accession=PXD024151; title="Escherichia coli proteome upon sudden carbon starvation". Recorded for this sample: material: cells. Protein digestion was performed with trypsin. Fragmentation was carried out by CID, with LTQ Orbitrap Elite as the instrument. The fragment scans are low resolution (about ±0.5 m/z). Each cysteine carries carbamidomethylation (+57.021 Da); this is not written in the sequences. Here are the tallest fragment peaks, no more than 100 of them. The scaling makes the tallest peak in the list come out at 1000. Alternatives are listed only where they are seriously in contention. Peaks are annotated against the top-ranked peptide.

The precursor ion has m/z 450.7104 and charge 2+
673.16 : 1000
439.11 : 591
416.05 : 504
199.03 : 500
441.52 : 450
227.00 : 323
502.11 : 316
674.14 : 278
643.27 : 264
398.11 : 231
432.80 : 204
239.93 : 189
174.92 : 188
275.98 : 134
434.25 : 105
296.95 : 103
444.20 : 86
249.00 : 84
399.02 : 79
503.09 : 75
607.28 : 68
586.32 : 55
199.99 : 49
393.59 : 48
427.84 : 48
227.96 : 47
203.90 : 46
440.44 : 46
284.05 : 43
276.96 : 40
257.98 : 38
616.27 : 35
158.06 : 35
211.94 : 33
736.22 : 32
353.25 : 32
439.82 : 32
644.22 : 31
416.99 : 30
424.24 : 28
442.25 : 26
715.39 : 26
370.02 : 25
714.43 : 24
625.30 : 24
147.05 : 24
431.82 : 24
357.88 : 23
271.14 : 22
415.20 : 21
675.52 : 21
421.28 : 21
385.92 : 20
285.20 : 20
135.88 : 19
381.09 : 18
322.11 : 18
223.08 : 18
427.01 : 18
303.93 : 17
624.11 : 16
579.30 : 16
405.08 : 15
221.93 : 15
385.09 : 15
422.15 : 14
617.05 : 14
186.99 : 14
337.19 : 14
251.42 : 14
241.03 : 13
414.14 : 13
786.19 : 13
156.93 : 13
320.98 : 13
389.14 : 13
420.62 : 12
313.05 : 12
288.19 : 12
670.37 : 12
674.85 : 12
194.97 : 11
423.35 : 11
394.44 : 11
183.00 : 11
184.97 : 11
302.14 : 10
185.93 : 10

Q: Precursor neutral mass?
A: Using (m/z − 1.00728) × 2, the mass is 899.406 Da.

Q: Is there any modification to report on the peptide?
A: No, none to report.

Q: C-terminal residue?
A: Lysine [K].

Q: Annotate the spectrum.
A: 439.11 [y3]; 441.52 [precursor-H2O^2]; 643.27 [y5]; 239.93 [b2-H2O]; 275.98 [y2]; 296.95 [b3-H2O]; 444.20 [b4-H2O]; 607.28 [b5-H2O]; 586.32 [y4]; 736.22 [b6-H2O]; 644.22 [y5 13C]; 147.05 [y1]

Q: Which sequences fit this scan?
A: EQGFYEK
Confidence: 0.99

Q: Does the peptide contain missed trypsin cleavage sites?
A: No missed cleavages.

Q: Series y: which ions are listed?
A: y1, y2, y3, y4 and y5.

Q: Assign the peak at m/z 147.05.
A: It is y1 at m/z 147.05: the last residue (K), charge 1+.